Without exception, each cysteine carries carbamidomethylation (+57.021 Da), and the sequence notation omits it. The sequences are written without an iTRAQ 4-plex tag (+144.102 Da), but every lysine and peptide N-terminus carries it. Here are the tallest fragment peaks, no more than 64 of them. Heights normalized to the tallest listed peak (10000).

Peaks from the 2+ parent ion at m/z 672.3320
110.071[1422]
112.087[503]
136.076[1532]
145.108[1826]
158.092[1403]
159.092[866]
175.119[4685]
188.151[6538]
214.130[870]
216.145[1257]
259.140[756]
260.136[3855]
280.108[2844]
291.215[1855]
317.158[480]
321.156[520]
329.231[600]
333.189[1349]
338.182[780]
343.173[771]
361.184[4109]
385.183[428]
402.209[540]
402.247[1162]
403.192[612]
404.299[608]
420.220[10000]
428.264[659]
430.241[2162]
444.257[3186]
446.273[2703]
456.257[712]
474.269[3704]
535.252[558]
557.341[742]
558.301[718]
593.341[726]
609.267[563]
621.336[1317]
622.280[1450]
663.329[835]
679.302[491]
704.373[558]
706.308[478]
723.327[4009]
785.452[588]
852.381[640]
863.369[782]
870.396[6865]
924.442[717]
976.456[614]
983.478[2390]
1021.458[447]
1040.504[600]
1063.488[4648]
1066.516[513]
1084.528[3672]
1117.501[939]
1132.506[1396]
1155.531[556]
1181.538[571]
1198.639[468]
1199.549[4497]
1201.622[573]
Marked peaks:
- y4, 420.220
- y8, 870.396
- y1, 175.119
- b2, 361.184
- y7, 723.327
- b1, 260.136
- b3, 474.269
- y10, 1084.528
- a3, 446.273
- y9, 983.478
- intact tag, 145.108
- y6, 622.280
- y1-NH3, 158.092
- y3, 333.189
- b4, 621.336
- p-H2O++, 663.329
- b2-H2O, 343.173
- y2-NH3, 259.140
- a4, 593.341
- b7, 924.442
- b3-H2O, 456.257
- y8-H2O, 852.381
- y4-NH3, 403.192
- b5-H2O, 704.373
- y5, 535.252
- y4-H2O, 402.209
- y10-H2O, 1066.516
- Imm-R-NH3, 112.087
Best match: DTLFTSDSGTR [confident, 99%]
Calculated monoisotopic mass: 1342.6487 Da; Mass error: +0.6 ppm; Share of listed intensity explained: 57%; Bonds covered: 9 of 10; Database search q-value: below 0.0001; Neutral mass: 1342.649 Da

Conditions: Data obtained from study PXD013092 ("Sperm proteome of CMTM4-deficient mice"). Taxon: Mus musculus. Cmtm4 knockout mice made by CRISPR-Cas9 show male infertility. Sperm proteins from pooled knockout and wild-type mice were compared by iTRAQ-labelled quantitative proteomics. The sample: material: sperm; itraq mix: Cmtm4 knockout and wild type. Digested with trypsin. Acquired on Q Exactive.